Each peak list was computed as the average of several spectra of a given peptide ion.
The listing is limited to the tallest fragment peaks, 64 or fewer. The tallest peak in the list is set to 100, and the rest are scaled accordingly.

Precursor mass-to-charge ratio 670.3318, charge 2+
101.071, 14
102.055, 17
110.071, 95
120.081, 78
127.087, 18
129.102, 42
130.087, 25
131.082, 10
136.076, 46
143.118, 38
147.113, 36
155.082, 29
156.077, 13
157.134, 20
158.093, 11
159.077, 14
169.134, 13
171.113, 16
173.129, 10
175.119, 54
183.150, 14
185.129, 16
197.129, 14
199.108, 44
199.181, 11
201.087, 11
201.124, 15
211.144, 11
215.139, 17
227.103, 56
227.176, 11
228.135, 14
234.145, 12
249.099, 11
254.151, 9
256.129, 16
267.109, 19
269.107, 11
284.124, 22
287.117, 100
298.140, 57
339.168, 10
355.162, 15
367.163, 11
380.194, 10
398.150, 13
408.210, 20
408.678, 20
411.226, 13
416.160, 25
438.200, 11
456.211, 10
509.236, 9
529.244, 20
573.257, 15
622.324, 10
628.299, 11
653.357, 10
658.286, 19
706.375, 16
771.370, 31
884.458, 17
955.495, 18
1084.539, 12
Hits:
* TGPEAILELEHM, 0.99
Molecular formula: C58H94N14O20S
Calculated monoisotopic mass: 1338.6490 Da
Explained intensity: 42%
Backbone bonds with an ion: 9 of 11
From protein: Succinate dehydrogenase flavoprotein subunit (sdhA, P0AC41)
Organism: Escherichia coli
Assigned peaks: 102.055 = E immonium | 110.071 = H immonium | 131.082 = a2 | 159.077 = b2 | 228.135 = a3 | 256.129 = b3 | 269.107 = y2-H2O | 284.124 = internal GPE | 287.117 = y2 | 298.140 = internal PEA | 355.162 = internal GPEA | 367.163 = b4-H2O | 380.194 = internal LEH | 398.150 = y3-H2O | 411.226 = internal PEAI | 416.160 = y3 | 438.200 = b5-H2O | 456.211 = b5 | 509.236 = internal ELEH | 529.244 = y4 | 653.357 = internal PEAILE | 658.286 = y5 | 771.370 = y6 | 884.458 = y7 | 955.495 = y8 | 1084.539 = y9

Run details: Species: Escherichia coli. Peptides were fragmented with HCD.